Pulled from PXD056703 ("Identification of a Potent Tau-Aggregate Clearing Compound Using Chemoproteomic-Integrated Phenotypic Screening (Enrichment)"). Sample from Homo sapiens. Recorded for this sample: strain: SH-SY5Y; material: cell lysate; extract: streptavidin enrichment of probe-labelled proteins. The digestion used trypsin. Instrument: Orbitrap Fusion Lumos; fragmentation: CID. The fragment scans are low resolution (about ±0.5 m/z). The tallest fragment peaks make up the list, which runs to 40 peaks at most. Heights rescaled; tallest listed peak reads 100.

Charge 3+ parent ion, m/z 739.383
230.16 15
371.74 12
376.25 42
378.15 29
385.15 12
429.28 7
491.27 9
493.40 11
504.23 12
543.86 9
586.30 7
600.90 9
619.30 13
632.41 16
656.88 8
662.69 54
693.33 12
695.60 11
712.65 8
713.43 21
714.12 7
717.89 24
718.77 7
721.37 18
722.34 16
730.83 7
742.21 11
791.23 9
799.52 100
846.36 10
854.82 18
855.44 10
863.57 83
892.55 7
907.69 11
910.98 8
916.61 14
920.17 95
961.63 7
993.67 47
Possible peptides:
* MVM(ox)IQDGPQNTGADK(tmt)PLR: 85%
* M(ox)VMIQDGPQNTGADK(tmt)PLR: 10%
Modifications: oxidation on M3 and a TMT 6/10/11-plex tag on K15 | Elemental formula: C90[13C]4H159N26[15N]O30S2 | Monoisotopic mass: 2215.1292 Da | Matched intensity: 68% | Backbone bonds with an ion: 11 of 17 | From protein: Far upstream element-binding protein 1 (FUBP1, Q96AE4) | Location: 219-236
Labelled peaks for the leading candidate:
230.16 15 ?
371.74 12 y4++
376.25 42 ?
378.15 29 b3
385.15 12 y3
429.28 7 y5++
491.27 9 b4
493.40 11 y7++
504.23 12 ?
543.86 9 y8++
586.30 7 ?
600.90 9 y9++
619.30 13 b5
632.41 16 ?
656.88 8 ?
662.69 54 y16+++
693.33 12 ?
695.60 11 ?
712.65 8 ?
713.43 21 y11++
714.12 7 ?
717.89 24 ?
718.77 7 ?
721.37 18 ?
722.34 16 ?
730.83 7 ?
742.21 11 y12++ or y4
791.23 9 b7
799.52 100 y13++
846.36 10 ?
854.82 18 ?
855.44 10 ?
863.57 83 y14++
892.55 7 ?
907.69 11 b15-H2O++
910.98 8 y15-H2O++
916.61 14 b15++
920.17 95 y15++
961.63 7 ?
993.67 47 y16++